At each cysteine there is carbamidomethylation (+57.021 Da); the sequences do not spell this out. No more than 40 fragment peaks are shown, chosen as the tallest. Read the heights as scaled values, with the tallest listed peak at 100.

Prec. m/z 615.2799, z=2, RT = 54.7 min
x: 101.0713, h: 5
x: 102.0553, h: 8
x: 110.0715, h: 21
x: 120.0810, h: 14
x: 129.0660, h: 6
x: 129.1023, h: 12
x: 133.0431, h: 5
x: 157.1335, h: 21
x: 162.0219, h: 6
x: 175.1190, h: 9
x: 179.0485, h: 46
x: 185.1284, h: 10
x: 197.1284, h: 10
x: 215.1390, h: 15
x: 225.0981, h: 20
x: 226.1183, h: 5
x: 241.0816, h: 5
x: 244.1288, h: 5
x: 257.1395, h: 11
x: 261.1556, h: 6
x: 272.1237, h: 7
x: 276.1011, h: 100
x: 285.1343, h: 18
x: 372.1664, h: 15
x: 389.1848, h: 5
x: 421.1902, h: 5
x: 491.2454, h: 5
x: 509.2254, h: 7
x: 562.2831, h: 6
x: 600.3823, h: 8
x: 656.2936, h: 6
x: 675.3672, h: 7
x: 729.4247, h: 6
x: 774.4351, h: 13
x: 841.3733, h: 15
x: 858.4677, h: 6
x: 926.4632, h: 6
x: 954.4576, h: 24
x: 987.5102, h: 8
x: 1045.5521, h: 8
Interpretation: SHFHFGQLPC (99%)
Monoisotopic mass: 1228.5448 Da; Bond coverage: 7 of 9; Measured neutral mass: 1228.545 Da; Order not fixed by the main ion series: S1-H2, G6-Q7
Annotated peaks: y2+ at 276.1011 | y1+ at 179.0485 | b8+ at 954.4576 | immonium H at 110.0715 | b2+ at 225.0981 | int. HF at 285.1343 | b3+ at 372.1664 | b7+ at 841.3733 | immonium F at 120.0810 | int. HF-CO at 257.1395 | b4+ at 509.2254 | b5+ at 656.2936 | a8+ at 926.4632 | b7++ at 421.1902 | immonium Q at 101.0713 | y3+ at 389.1848 | immonium C(cam) at 133.0431

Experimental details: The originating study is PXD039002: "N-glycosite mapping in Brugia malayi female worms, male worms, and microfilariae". This sample is of Brugia malayi origin. Recorded for this sample: material: microfilariae; time: microfilariae; treatment: PNGase F deglycosylation in 18O water; extract: total tryptic peptides (no enrichment). The proteins were cleaved with trypsin. Spectra were recorded on Q Exactive using HCD fragmentation.